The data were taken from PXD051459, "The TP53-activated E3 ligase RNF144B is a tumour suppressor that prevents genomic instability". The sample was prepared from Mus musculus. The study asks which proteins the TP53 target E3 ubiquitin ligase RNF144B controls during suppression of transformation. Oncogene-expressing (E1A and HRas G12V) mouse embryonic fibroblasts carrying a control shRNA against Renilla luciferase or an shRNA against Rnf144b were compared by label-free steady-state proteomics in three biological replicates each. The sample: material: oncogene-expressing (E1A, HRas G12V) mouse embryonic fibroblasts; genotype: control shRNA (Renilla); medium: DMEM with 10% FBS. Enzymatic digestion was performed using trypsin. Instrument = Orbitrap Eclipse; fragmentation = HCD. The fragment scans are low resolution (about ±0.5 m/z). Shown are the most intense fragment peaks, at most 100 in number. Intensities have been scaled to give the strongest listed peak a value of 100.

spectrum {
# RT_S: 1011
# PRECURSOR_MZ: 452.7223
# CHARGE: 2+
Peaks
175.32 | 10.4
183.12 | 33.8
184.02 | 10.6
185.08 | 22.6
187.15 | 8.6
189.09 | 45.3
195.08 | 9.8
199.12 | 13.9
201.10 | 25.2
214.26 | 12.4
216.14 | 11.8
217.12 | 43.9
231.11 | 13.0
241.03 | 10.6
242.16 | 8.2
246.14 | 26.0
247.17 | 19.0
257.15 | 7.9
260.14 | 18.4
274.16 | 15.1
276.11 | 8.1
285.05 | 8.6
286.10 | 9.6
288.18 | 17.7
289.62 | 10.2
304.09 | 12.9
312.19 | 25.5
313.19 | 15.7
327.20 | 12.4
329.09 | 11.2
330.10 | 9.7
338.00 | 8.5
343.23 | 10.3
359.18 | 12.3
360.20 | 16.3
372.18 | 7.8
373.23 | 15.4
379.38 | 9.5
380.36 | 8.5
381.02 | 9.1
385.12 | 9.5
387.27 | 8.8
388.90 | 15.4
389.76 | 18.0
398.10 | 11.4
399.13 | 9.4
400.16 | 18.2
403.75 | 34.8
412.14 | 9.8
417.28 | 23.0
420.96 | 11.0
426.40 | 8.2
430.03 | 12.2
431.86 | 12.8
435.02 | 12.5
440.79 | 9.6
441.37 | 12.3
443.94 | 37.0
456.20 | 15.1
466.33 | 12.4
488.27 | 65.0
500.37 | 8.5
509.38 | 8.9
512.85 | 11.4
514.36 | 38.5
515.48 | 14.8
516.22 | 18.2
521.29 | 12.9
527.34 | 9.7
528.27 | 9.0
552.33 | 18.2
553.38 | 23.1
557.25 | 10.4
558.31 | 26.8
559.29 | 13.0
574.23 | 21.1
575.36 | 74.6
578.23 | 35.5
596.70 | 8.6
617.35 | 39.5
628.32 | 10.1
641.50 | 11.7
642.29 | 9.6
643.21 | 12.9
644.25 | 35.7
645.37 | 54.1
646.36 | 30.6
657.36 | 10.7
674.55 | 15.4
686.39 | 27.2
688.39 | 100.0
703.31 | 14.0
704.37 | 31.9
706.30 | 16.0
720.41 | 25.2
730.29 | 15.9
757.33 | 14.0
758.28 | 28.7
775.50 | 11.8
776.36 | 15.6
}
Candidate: EEASDVVR (probable, 90%); or SEAEALER (unlikely, 5%)
Another sequence also explains some of the peaks.
Modified residues: none
Elemental formula: C36H61N11O16
Calculated monoisotopic mass: 903.4298 Da
Precursor error: +0.3 ppm
Matched intensity: 19%
Bonds covered: 7 of 7
Precursor neutral mass: 903.430 Da
Annotation, taking the likeliest candidate:
m/z 231.11: a2
m/z 241.03: b2-18
m/z 257.15: y2-17
m/z 274.16: y2
m/z 312.19: b3-18
m/z 373.23: y3
m/z 417.28: b4
m/z 443.94: p-18^2
m/z 488.27: y4
m/z 575.36: y5
m/z 646.36: y6
m/z 730.29: b7
m/z 775.50: y7